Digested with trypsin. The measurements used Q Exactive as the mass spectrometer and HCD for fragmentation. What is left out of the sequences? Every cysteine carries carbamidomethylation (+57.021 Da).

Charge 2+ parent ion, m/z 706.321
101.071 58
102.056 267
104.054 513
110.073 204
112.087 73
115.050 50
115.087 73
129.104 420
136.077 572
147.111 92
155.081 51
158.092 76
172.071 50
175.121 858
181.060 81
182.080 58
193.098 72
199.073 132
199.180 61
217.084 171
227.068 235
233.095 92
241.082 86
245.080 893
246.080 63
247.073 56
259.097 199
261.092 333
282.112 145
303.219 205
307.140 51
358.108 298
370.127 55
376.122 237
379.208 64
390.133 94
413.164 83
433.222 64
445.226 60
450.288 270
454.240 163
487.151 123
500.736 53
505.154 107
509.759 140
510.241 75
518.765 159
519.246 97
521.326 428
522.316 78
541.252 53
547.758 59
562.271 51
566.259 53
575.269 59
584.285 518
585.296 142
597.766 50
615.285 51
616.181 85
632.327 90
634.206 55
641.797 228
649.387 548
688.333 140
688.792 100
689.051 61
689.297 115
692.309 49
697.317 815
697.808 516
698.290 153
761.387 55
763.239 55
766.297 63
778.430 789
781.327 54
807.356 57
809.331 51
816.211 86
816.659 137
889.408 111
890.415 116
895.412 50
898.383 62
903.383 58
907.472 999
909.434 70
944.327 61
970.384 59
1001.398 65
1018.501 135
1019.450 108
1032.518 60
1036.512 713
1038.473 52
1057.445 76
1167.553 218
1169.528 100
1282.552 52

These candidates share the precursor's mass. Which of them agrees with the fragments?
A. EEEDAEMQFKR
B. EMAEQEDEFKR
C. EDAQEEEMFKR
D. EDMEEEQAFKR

Option: D; peptide: EDMEEEQAFKR. Matches among the b and y ions: 6 for A, 6 for B, 8 for C and 16 for D.

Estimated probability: 0.99
Peak labels:
175.121 y1
303.219 y2
450.288 y3
521.326 y4
649.387 y5
778.430 y6
907.472 y7
454.240 y7(2+)
1036.512 y8
518.765 y8(2+)
1167.553 y9
584.285 y9(2+)
641.797 y10(2+)
245.080 b2
376.122 b3
634.206 b5
158.092 y1-NH3
1018.501 y8-H2O
509.759 y8-H2O(2+)
227.068 b2-H2O
358.108 b3-H2O
487.151 b4-H2O
102.056 a1
217.084 a2
697.317 p-H2O(2+)
697.808 p-NH3(2+)
259.097 int EE
261.092 int ME
101.071 imm Q
104.054 imm M
112.087 imm R-NH3